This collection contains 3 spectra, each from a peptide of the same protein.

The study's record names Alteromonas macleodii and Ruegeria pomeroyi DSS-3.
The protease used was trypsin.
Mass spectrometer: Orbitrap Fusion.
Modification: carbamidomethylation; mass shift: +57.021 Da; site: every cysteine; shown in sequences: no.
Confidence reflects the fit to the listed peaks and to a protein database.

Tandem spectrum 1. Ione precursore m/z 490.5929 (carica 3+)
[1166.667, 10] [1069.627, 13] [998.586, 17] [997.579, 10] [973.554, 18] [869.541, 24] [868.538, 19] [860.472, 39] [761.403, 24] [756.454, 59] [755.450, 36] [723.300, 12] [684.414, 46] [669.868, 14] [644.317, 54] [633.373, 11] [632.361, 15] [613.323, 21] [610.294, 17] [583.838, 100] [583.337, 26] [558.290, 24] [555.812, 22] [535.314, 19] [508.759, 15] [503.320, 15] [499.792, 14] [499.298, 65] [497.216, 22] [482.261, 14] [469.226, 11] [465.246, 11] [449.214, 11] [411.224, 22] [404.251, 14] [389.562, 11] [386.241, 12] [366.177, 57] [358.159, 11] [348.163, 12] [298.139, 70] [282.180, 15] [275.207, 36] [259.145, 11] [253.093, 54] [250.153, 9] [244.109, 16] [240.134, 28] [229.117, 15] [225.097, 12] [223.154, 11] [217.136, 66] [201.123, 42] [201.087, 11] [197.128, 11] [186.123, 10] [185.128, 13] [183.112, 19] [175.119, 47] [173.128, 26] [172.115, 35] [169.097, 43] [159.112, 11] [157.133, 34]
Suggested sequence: MIDHIVEEVEKK [very strong]
Labelled peaks:
a2 217.136
y2 275.207
internal VEE 358.159
internal IDH 366.177
y3-H2O 386.241
y3 404.251
internal DHIV 465.246
b4 497.216
y4 503.320
y9^2+ 555.812
b5 610.294
y10^2+ 613.323
y5 632.361
y11^2+ 669.868
y6 761.403
y7 860.472
y8 973.554

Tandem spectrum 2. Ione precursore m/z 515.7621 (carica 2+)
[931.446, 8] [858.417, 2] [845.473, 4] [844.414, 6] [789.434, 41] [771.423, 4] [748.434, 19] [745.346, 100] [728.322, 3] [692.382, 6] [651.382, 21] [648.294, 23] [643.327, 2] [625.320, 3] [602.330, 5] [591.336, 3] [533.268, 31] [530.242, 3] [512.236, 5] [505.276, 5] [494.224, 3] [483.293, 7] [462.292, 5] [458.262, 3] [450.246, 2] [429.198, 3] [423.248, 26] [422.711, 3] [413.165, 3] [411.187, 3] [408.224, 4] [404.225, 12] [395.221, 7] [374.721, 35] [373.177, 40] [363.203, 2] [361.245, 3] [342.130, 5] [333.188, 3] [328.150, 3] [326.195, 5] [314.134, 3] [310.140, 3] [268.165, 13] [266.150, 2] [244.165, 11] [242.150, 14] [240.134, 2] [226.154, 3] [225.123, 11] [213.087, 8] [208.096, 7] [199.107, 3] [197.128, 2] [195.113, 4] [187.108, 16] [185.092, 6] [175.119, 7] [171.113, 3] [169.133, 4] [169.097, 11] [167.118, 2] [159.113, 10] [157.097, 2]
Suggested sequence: VSVPDEASAR [very strong]
Labelled peaks:
a2 159.113
b2-H2O 169.097
internal VP-CO 169.133
y1 175.119
internal PD-CO 185.092
b2 187.108
internal VP 197.128
internal PD 213.087
b3-H2O 268.165
y3 333.188
internal PDE 342.130
y7^2+ 373.177
y4 404.225
internal PDEA 413.165
y8^2+ 422.711
y5 533.268
y6 648.294
y7-NH3 728.322
y7 745.346
y8 844.414
y9 931.446
Further peaks fit a co-eluting peptide: LQPTETTLK (2+), giving b2 242.150, y3 361.245, y4 462.292, y5 591.336, y6 692.382, y7 789.434

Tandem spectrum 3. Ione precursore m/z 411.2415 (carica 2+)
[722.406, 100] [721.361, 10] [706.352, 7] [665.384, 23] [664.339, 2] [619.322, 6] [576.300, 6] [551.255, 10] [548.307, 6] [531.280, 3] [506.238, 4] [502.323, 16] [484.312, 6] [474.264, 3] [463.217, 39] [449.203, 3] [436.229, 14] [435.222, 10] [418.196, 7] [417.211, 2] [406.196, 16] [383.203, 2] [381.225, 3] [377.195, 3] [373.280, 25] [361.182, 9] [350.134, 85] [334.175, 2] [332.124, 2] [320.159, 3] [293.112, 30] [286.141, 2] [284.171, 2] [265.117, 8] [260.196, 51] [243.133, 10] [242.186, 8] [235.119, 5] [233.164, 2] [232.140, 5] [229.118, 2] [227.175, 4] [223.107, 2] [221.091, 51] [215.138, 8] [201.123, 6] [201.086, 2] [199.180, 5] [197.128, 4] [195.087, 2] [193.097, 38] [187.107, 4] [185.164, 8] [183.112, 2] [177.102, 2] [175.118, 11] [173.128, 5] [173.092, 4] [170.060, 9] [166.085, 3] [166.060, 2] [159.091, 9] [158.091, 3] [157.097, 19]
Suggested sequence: VGYEILK [very strong]
Labelled peaks:
b2 157.097
y2-H2O 242.186
y2 260.196
b3 320.159
internal GYE-H2O 332.124
internal GYE 350.134
y3 373.280
internal YEI 406.196
b4 449.203
internal GYEI 463.217
y4-H2O 484.312
y4 502.323
y5 665.384
y6 722.406
Further peaks fit a co-eluting peptide: LSLEAMR (2+), giving y1 175.118, b2 201.123, y3 377.195, y4 506.238, y5 619.322, y6 706.352

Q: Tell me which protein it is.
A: 4-hydroxy-3-methylbut-2-en-1-yl diphosphate synthase (flavodoxin) (ispG, Q5LQ99, Ruegeria pomeroyi).

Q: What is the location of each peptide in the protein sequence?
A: VSVPDEASAR (66-75), VGYEILK (255-261), MIDHIVEEVEKK (350-361).

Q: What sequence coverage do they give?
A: Sequence coverage is 8% (29 of 375 residues).